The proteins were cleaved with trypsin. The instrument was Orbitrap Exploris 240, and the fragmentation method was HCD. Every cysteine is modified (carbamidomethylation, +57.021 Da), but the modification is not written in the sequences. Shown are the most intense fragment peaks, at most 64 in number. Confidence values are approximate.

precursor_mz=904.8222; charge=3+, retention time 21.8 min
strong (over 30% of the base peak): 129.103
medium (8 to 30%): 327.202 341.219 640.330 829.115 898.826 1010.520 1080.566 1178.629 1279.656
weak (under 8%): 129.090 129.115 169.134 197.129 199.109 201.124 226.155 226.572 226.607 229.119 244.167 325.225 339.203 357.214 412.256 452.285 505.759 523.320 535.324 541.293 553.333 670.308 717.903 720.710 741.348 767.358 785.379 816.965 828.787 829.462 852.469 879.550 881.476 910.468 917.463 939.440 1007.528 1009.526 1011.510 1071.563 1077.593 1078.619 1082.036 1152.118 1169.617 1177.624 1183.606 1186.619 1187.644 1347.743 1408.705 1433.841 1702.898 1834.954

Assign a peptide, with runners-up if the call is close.
EVKPVPTKPVTQEPTAPKEDEAPPK
Match probability: 99%

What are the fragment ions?
mz,ion
129.103,y1-H2O
169.134,int(PV-CO)
197.129,int(PV)
199.109,int(PT)
201.124,a2
226.155,y2-H2O
229.119,b2
244.167,y2
325.225,int(VKP)
327.202,int(PTK)
339.203,b3-H2O
341.219,y3
357.214,b3
412.256,y4
505.759,y9++
535.324,b5-H2O
541.293,y5
553.333,b5
640.330,y12++
670.308,int(PKEDEA)
767.358,y7-H2O
785.379,y7
828.787,y23+++
829.115,y23+++ isotope
898.826,p-H2O+++
917.463,y17++
1010.520,y9
1071.563,y20-H2O++
1077.593,b20-H2O++
1080.566,y20++
1169.617,y22-H2O++
1177.624,b22-H2O++
1178.629,y22++
1186.619,b22++
1279.656,y12
1408.705,y13